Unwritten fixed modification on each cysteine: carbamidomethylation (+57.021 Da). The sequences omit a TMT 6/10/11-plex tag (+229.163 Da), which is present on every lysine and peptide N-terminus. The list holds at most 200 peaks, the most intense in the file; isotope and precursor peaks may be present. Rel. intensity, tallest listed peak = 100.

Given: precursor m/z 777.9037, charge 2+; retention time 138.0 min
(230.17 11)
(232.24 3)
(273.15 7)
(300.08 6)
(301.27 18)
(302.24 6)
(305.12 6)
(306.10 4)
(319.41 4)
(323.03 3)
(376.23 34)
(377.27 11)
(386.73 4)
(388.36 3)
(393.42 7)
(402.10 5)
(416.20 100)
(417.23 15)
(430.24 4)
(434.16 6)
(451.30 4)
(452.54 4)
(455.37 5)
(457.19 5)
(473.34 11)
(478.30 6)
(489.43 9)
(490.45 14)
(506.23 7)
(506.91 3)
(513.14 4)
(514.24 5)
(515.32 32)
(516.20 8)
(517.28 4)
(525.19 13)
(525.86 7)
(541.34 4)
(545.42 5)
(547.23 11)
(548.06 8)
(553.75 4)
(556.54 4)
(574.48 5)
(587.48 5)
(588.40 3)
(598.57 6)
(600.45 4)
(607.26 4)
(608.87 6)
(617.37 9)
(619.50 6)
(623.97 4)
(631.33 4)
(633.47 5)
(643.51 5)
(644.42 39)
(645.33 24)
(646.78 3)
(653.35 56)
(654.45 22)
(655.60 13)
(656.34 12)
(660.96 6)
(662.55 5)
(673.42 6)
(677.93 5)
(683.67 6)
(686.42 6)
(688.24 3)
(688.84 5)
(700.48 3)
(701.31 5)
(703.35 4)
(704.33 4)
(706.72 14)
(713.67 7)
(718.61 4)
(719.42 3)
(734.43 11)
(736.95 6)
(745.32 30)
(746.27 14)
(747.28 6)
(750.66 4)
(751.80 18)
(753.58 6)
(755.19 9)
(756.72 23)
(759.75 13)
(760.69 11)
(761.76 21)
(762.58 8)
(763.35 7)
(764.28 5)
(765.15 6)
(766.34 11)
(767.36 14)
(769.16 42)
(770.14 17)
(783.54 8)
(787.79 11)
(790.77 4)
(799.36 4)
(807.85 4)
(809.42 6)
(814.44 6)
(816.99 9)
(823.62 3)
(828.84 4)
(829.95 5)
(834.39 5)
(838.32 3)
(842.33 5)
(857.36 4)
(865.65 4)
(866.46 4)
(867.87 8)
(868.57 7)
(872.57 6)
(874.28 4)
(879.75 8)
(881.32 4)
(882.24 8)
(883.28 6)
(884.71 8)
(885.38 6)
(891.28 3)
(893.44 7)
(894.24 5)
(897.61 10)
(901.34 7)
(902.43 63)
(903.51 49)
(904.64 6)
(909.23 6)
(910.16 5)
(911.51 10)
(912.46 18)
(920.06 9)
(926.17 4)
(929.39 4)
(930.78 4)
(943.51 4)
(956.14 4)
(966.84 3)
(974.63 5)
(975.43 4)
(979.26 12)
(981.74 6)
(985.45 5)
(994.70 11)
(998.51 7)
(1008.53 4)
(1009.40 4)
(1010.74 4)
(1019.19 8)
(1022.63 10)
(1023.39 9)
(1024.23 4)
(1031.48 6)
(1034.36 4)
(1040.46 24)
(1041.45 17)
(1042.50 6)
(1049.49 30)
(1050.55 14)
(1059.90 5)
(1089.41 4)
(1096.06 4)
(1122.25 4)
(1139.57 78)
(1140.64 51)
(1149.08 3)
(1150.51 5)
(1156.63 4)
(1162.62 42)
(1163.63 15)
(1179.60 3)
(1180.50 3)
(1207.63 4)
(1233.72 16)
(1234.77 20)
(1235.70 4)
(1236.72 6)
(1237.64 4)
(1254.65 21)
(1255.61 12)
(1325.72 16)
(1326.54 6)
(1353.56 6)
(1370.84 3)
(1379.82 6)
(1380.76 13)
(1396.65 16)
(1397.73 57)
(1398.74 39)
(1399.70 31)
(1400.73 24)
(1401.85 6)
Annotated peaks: 506.23 y4; 653.35 y5; 911.51 y7; 1040.46 y8; 1139.57 y9; 1254.65 y10; 301.27 b1; 416.20 b2; 515.32 b3; 644.42 b4; 902.43 b6; 1049.49 b7; 1162.62 b8; 1233.72 b9; 1380.76 b10; 305.12 y2-NH3; 376.23 y3-NH3; 893.44 y7-H2O; 1031.48 b7-H2O; 769.16 precursor-H2O 2+; 377.27 y3-NH3 isotope; 417.23 b2 isotope; 516.20 b3 isotope; 654.45 y5 isotope; 1041.45 y8 isotope; 1050.55 b7 isotope; 1140.64 y9 isotope; 1163.63 b8 isotope; 1255.61 y10 isotope
ID: ADVEEEFLAFR
Chance of being right: 0.99
Mods: only the fixed ones | Calculated monoisotopic mass: 1553.7929 Da | Mass error: -0.0 ppm | Protein: Proliferation marker protein Ki-67 (MKI67, P46013) | Taxon: Homo sapiens | Measured neutral mass: 1553.793 Da | Order not shown by the fragments: none

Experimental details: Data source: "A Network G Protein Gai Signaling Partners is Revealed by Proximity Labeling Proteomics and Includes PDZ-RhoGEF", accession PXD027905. Organism(s): Homo sapiens. Digestion was done with trypsin. The peptide ions were fragmented by CID; the mass spectrometer was Orbitrap Fusion. Fragment masses are of low resolution, good to about 0.5 m/z.